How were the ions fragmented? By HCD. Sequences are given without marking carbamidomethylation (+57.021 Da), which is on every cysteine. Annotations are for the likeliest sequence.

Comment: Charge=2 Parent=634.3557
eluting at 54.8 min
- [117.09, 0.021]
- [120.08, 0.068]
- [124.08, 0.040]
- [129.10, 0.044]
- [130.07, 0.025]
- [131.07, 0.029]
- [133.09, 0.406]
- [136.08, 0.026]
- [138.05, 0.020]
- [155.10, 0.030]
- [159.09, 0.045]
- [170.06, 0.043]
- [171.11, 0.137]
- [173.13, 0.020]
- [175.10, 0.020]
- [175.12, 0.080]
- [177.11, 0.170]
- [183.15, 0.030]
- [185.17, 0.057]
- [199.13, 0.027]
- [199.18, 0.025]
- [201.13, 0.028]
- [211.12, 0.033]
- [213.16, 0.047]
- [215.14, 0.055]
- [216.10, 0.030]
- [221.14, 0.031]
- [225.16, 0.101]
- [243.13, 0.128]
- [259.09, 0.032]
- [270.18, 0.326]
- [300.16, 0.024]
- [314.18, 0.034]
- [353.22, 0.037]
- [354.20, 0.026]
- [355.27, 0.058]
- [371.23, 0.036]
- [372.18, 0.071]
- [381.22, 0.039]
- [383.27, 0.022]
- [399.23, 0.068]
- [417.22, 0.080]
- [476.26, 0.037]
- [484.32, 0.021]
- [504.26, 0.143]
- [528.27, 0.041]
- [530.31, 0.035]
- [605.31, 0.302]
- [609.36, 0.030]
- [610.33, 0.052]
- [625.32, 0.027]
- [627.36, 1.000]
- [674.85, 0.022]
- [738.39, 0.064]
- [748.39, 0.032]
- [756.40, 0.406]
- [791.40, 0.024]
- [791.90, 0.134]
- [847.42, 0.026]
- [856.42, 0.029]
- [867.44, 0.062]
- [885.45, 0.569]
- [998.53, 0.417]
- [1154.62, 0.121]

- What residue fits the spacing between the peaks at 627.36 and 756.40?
  Subtraction gives 129.04, which matches the residue mass of glutamate (E) (129.04).

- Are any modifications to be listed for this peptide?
  None.

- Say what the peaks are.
  y(6) at 627.36; y(8) at 885.45; y(9) at 998.53; y(7) at 756.40; b(3) at 270.18; b(2) at 171.11; LE internal at 243.13; y(11) at 1154.62; y(1) at 175.12; y(4) at 417.22; LEE internal at 372.18; GVLE internal at 399.23; y(8)-H2O at 867.44; a(4) at 355.27; VL-CO internal at 185.17; LE-CO internal at 215.14; y(6)-NH3 at 610.33; VL internal at 213.16; y(5) at 530.31; y(6)^2 at 314.18; EE internal at 259.09; b(4) at 383.27

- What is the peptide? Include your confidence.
  IGVLEEPLGNAR
Reliability: 99%

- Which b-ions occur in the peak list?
  b2, b3 and b4.

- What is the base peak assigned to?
  The peak at m/z 627.36 is y(6): the last 6 residues (PLGNAR), charge 1+.

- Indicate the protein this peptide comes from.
  Serine/threonine-protein phosphatase 6 regulatory subunit 2 (PPP6R2, O75170), residues 332 to 343.

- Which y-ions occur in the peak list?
  y1, y4, y5, y6, y7, y8, y9 and y11.